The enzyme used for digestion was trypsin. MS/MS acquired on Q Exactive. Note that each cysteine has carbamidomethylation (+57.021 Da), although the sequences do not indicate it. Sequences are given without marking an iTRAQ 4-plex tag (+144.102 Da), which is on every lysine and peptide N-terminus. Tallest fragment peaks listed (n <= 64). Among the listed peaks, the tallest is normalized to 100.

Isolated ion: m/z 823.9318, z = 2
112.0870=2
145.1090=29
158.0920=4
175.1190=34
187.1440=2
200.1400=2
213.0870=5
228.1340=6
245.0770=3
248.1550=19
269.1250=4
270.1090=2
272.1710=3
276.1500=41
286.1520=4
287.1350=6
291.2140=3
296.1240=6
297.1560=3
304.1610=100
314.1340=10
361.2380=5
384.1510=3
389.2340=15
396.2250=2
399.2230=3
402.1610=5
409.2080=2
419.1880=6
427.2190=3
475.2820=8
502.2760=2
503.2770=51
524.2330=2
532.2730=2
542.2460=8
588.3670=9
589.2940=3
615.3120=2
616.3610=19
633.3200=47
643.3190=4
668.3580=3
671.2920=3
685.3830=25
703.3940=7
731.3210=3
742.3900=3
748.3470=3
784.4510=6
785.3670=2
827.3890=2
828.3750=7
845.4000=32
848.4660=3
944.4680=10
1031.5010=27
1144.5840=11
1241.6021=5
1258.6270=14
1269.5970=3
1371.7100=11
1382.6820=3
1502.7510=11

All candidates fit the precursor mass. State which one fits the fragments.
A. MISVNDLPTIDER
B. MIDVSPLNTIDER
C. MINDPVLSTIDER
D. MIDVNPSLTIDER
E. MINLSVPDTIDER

Option E, MINLSVPDTIDER. The counts of b and y ions that match are 9 for A, 9 for B, 11 for C, 9 for D and 17 for E.

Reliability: 99%
Annotation: 304.1610 is y2, 503.2770 is b3, 633.3200 is y5, 276.1500 is b1, 175.1190 is y1, 845.4000 is y7, 145.1090 is intact tag, 1031.5010 is y9, 685.3830 is b5-H2O, 616.3610 is b4, 248.1550 is a1, 389.2340 is b2, 1258.6270 is y11, 1144.5840 is y10, 1371.7100 is y12, 314.1340 is internal-PDT, 944.4680 is y8, 588.3670 is a4, 542.2460 is internal-PDTID, 475.2820 is a3, 828.3750 is y7-NH3, 703.3940 is b5, 296.1240 is internal-PDT-H2O, 784.4510 is b6-H2O, 419.1880 is y3, 228.1340 is internal-IN, 287.1350 is y2-NH3, 361.2380 is a2, 213.0870 is internal-PD, 402.1610 is y3-NH3, 1241.6021 is y11-NH3, 158.0920 is y1-NH3, 286.1520 is y2-H2O, 427.2190 is internal-PDTI, 748.3470 is y6, 731.3210 is y6-NH3, 671.2920 is internal-PDTIDE, 245.0770 is internal-DE, 532.2730 is y4, 112.0870 is R-NH3 immonium, 615.3120 is y5-H2O, 200.1400 is internal-IN-CO, 827.3890 is y7-H2O